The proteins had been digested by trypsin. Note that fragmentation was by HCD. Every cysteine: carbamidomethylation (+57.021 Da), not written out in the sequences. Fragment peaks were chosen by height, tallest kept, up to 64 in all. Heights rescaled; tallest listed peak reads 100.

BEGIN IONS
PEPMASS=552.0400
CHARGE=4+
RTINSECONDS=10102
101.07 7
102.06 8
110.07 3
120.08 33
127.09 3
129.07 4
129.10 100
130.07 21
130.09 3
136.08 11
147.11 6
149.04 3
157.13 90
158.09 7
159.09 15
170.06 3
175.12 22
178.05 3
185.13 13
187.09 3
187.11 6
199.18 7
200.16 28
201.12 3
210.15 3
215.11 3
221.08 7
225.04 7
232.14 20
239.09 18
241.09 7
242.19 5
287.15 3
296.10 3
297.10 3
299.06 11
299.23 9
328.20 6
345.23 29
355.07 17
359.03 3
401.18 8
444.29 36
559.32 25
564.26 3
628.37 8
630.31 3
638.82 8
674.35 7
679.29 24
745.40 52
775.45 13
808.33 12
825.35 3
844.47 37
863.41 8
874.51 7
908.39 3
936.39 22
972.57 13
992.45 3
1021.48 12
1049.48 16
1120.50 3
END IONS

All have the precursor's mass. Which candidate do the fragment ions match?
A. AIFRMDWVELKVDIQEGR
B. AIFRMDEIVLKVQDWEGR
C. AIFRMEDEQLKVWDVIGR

AIFRMEDEQLKVWDVIGR, labeled C. Series b and y, matched ions: 4 for A, 5 for B and 13 for C.

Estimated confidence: strong
Fragment ions:
157.13: a2
745.40: y6
844.47: y7
444.29: y4
120.08: imm. F
345.23: y3
559.32: y5
175.12: y1
232.14: y2
159.09: imm. W
972.57: y8
185.13: b2
102.06: imm. E
863.41: b7
401.18: internal VWD
158.09: y1-17
674.35: y16^3
101.07: imm. Q
328.20: y3-17
242.19: internal LK
215.11: y2-17
992.45: b8
564.26: internal FRME
1120.50: b9